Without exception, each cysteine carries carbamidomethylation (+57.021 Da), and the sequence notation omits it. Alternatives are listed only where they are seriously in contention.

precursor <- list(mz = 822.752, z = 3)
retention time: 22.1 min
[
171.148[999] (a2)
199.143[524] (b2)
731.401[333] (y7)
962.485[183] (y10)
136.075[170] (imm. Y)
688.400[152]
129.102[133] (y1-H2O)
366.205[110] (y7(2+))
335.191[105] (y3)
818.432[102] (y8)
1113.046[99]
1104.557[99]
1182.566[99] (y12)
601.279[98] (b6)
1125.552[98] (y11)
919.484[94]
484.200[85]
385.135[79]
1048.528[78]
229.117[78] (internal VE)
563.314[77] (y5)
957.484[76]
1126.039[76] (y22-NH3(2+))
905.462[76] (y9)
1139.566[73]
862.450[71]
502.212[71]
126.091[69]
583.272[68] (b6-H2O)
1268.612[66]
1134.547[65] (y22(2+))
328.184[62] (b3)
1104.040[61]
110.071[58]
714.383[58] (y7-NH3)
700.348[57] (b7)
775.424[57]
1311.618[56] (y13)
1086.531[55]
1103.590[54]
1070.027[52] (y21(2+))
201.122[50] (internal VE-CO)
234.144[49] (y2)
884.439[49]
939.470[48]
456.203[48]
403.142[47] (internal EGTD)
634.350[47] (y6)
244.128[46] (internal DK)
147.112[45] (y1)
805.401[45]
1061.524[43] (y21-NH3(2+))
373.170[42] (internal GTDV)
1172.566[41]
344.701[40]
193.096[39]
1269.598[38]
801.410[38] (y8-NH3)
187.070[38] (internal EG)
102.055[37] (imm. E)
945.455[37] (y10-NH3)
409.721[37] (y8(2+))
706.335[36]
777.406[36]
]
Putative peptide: VVEGTDVVDKIEGYGSSPAGK(carb)TSK - probable, 85%
Chemical formula: C105H172N28O40
Intensity explained: 70%
Bonds covered: 16 of 23
Organism: Streptomyces coelicolor
Measured neutral mass: 2465.234 Da
Order not fixed by the main ion series: G4-D6, V8-I11, G20-K21

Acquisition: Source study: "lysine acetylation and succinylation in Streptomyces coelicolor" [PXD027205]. Sample: Streptomyces coelicolor. Sample details: strain: M145; material: mycelium cells; medium: TSB with 50 mM glucose; time: log phase, 2 days. The sample was digested using trypsin. Fragment spectra were generated by HCD and measured on Q Exactive HF-X.